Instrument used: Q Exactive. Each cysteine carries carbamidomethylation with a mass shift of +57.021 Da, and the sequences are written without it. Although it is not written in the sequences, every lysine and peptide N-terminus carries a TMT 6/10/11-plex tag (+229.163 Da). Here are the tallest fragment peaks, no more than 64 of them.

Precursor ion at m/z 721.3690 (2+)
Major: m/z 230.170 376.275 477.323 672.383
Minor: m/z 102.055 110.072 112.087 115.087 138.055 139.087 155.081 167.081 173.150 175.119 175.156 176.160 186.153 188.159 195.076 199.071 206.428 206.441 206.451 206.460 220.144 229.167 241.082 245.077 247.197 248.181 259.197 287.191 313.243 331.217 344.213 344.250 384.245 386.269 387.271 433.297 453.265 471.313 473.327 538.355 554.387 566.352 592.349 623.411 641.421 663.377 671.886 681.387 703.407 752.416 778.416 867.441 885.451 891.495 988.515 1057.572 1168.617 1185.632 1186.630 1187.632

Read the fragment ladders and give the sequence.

Precursor m/z = 721.3690, charge = 2+, neutral mass = 1440.723 Da.

The y ions, taken from the C-terminus, build up from water plus a proton (19.018):
y1 376.275: +357.257 = K(+229.16)
y2 477.323: +101.048 = T
y3 592.349: +115.026 = D
y? 778.416: +186.067 = possibly W, or A + D, or E + G
y? 891.495: +113.079 = L/I
From the last y ion to the intact peptide (MH+): 550.24 = a stretch of undetermined residues

The b series is read from the N-terminus and starts from a proton (1.007):
b1 287.191: +286.184 = G with the terminal +229.16
b2 384.245: +97.054 = P

Joining the ladders at b 384.245 and y 891.495: 167.00 = S(+79.97)

The steps fix GPS[Phospho]L[gap 186.067]DTK, where a mass stands for residues that they leave open. L stands for leucine or isoleucine, which have the same mass.

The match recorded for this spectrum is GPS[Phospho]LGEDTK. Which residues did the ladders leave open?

- GE: calculated 186.064, observed 186.067
The whole peptide comes to 1440.727 Da, against 1440.723 measured.

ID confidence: 99%
Peak annotations: 376.275 y1, 477.323 y2, 592.349 y3, 778.416 y5, 891.495 y6, 287.191 b1, 384.245 b2, 1057.572 y8-98, 453.265 b3-98, 566.352 b4-98, 752.416 b6-98, 867.441 b7-98, 259.197 a1, 672.383 precursor-98^2, 102.055 Imm-E, 230.170 cleaved tag